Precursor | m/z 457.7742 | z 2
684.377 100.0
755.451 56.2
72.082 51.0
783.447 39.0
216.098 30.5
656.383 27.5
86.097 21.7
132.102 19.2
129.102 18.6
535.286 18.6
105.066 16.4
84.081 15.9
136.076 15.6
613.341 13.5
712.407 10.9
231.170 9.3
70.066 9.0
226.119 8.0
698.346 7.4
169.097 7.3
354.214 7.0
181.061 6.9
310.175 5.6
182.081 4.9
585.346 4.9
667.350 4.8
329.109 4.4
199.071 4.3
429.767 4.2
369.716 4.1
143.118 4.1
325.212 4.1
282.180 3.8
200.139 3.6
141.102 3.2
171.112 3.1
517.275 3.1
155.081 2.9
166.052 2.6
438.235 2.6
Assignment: KARDAAAVL
Estimated confidence: 98%
Modified residues: none
Molecular formula: C39H71N13O12
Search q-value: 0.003
Source protein: Tubulin-specific chaperone D (TBCD, Q9BTW9)
Taxon: Homo sapiens
Neutral mass: 913.534 Da
Fragment annotation: 72.082 imm. V; 84.081 imm. K-NH3; 86.097 imm. L/I; 132.102 y1; 143.118 int(AV-CO); 171.112 int(AV); 200.139 b2; 231.170 y2; 585.346 a6; 613.341 b6; 656.383 a7; 667.350 b7-NH3; 684.377 b7; 755.451 a8; 783.447 b8

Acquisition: Sample: Homo sapiens. Experimental condition: extract: MHC class I immunoprecipitated peptides. No protease digestion was performed before the peptides were measured. Spectrometer: orbitrap.